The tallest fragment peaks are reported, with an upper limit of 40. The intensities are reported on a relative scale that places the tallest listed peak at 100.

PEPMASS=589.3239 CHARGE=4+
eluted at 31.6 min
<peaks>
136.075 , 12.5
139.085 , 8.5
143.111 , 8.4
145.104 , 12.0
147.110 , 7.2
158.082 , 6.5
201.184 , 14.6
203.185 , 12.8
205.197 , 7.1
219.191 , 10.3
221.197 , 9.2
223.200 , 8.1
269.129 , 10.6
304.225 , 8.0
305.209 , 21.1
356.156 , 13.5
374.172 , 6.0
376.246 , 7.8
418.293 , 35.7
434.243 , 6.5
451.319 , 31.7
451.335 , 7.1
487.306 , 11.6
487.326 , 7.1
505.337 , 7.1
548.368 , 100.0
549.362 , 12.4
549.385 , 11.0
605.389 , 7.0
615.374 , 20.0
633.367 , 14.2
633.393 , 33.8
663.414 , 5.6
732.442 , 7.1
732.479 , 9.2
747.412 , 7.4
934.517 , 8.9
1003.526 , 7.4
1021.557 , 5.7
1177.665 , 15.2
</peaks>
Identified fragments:
451.319 y1 +K[iTRAQ8plex]
548.368 y2 +P
418.293 b1 +[iTRAQ8plex]-L
505.337 b2 +S
633.393 b3 +Q
732.442 b4 +V
934.517 b6 +SD
1021.557 b7 +S
487.326 b2-H2O
615.374 b3-H2O
1003.526 b7-H2O
605.389 a3
1177.665 prec++
Proposed peptides:
  [iTRAQ8plex]-LSQVSDSVSGQTVVDPK[iTRAQ8plex] | 99%
PTMs: an iTRAQ 8-plex tag on the N-terminus and an iTRAQ 8-plex tag on K17
Elemental formula: C87[13C]14H172N26[15N]2O35
Calculated mass: 2353.2950 Da
Precursor error: -12.1 ppm
Cleavages seen: 8 of 16
From protein: Pre-mRNA-processing factor 6 (PRPF6, A0ABI7WRX2)
Position in protein: 255-271
Order not fixed by the main ion series: S5-D6, V8-D15

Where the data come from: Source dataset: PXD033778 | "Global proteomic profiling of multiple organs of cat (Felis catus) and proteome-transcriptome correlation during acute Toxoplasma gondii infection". This one is from Felis catus. The sample: time: 7 days post-infection. The sample was digested using trypsin. Instrument used: TripleTOF 5600.